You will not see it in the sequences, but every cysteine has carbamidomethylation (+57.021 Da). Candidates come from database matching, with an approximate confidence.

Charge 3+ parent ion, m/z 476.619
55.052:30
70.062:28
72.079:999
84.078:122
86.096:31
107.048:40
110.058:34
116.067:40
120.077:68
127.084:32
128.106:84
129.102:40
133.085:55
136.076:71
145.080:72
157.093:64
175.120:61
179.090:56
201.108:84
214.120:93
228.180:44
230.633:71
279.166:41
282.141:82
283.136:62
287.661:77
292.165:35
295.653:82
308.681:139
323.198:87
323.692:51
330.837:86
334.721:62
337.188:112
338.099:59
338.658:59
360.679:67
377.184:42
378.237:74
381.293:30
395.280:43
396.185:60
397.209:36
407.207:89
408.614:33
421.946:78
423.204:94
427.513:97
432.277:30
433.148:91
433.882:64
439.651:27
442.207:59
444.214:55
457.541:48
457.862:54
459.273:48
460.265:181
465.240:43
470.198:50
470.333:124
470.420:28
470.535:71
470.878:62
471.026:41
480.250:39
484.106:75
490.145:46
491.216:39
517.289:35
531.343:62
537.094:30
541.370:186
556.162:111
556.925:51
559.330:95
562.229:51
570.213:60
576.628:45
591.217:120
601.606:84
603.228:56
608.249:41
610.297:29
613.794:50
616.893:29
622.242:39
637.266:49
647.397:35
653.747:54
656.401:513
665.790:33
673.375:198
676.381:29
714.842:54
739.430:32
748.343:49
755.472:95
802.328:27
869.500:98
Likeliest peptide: RVGFVGGVDAPLIK [0.99]
Molecular formula: C66H110N18O17 | Calculated mass: 1426.8296 Da | Matched intensity: 41% | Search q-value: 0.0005 | From protein: ABC transporter (HFX_1477, I3R4M5) | Protein positions: 195-208 | Protein's organism: Haloferax mediterranei | Order not fixed by the main ion series: R1-F4, P11-K14
Labelled peaks:
- 72.079: imm. V
- 86.096: imm. L/I
- 120.077: b2-NH3^2+
- 129.102: y1-H2O
- 214.120: internal-VGG
- 228.180: a2
- 230.633: b4^2+
- 308.681: b6^2+
- 337.188: b7^2+
- 378.237: y7^2+
- 397.209: internal-DAPL
- 460.265: b4
- 470.333: y4
- 541.370: y5
- 559.330: b5
- 656.401: y6
- 673.375: b7
- 755.472: y7
- 869.500: y9

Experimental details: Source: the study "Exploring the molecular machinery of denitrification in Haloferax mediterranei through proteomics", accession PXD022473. The sample is from Haloferax mediterranei ATCC 33500. Conditions of this sample: strain: R-4 (ATCC 33500); material: membrane fraction (detergent micelles); genotype: wild type; treatment: anaerobic with 50 mM nitrate (denitrifying); time: 6 days anaerobic incubation; medium: 20% salt water with 0.5% yeast extract; extract: Triton X-100 solubilised membrane proteins; method: reversed-phase peptide LC, positive ESI QTOF, Auto MS/MS. Digestion enzyme: trypsin. How were the ions fragmented? By CID.